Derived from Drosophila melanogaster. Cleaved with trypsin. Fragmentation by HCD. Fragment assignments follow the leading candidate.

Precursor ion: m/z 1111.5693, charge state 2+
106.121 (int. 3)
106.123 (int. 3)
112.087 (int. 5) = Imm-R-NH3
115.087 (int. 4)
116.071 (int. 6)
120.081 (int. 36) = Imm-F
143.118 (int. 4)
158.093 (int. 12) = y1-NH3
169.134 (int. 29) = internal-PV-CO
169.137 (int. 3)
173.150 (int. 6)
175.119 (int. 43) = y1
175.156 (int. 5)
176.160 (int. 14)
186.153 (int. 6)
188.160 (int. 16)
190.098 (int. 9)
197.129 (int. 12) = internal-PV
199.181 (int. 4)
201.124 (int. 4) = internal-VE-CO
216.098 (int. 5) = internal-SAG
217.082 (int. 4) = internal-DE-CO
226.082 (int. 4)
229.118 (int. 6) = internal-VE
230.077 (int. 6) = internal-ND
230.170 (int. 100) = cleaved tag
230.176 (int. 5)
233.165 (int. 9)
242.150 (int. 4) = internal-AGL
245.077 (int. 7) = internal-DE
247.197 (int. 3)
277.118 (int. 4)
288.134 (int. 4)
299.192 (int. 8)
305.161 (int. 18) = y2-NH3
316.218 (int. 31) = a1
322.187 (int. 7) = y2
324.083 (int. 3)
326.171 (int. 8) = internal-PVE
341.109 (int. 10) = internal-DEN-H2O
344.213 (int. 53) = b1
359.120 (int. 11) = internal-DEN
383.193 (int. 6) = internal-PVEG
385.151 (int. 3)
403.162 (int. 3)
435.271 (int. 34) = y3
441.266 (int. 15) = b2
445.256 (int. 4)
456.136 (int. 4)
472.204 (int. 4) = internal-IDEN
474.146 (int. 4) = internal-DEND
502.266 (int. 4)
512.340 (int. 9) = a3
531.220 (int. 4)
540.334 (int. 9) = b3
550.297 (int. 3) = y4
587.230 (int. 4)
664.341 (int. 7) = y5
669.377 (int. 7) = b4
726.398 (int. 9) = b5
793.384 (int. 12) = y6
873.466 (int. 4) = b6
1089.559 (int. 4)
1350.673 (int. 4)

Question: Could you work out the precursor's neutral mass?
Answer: 2221.124 Da, where the mass equals 2 times (m/z − 1.00728).

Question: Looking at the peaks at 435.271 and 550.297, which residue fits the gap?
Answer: The residue mass of aspartate (D) is 115.027, which matches the gap of 115.026.

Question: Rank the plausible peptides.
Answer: [TMT6plex]-NPVEGFSAGLIDENDIFR
Estimated confidence: confident
Competing matches: -

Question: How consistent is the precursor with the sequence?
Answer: +1.0 ppm, based on a calculated m/z of 1111.5682.

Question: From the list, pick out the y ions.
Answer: y1, y2, y3, y4, y5 and y6.

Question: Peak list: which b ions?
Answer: b1, b2, b3, b4, b5 and b6.

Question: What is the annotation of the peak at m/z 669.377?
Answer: The m/z 669.377 peak is b4, meaning the first 4 residues (NPVE), charge 1+.